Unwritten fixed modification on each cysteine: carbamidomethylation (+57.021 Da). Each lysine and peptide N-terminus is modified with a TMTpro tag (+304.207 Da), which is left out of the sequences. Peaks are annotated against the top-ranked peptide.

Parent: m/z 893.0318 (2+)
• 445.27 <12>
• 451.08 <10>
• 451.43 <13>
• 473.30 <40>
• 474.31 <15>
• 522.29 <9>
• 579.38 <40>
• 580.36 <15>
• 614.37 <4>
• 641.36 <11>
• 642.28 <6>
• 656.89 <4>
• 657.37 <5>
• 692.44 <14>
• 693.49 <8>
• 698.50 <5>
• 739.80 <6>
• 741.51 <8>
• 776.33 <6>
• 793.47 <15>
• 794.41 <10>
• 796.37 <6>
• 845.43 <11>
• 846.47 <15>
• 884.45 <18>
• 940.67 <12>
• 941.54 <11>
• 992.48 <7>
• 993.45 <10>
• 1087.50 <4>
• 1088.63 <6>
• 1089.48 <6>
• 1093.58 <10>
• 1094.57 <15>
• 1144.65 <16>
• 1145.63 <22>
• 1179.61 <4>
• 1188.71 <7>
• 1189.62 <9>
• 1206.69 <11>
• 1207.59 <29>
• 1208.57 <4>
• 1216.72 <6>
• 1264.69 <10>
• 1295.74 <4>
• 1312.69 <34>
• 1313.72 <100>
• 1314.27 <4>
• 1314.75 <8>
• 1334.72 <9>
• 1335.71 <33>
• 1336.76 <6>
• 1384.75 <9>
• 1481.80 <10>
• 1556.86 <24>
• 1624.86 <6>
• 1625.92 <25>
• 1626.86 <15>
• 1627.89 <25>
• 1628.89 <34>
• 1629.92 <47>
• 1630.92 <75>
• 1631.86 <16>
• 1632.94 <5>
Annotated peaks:
| m/z | ion |
|---|---|
| 445.27 | a2 |
| 451.43 | y1 |
| 473.30 | b2 |
| 474.31 | b2 M+1 |
| 522.29 | y2 |
| 579.38 | y3 |
| 580.36 | y3 M+1 |
| 641.36 | b4 |
| 642.28 | b4 M+1 |
| 657.37 | y10²⁺ |
| 692.44 | y4 |
| 698.50 | b5 |
| 793.47 | y5 |
| 845.43 | b6 |
| 940.67 | y6 |
| 992.48 | b7 |
| 1087.50 | y7 |
| 1093.58 | b8 |
| 1144.65 | y8 |
| 1188.71 | b9-H2O |
| 1206.69 | b9 |
| 1295.74 | y10-NH3 |
| 1312.69 | y10 |
| 1334.72 | b11 |
Best hit: PAPAGFFTLGAK, probability 0.99
Formula: C73[13C]14H135N15[15N]4O20
Calculated monoisotopic mass: 1784.0482 Da
Error: +0.5 ppm
Intensity explained: 33%
Bond coverage: 9 of 11
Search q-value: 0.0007
Taxon: Streptomyces formicae
Neutral mass: 1784.049 Da
Residues whose order the peaks leave open: P1-A2, P3-A4

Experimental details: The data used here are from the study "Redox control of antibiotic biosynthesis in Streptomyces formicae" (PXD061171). The sample under study is from Streptomyces formicae. Conditions of this sample: material: whole-cell biomass; medium: SFM agar; time: 5 days growth. Enzymatic digestion was performed using trypsin. Instrument: Orbitrap Eclipse (fragmentation by CID). Low-resolution MS/MS; allow 0.5 m/z on fragment masses.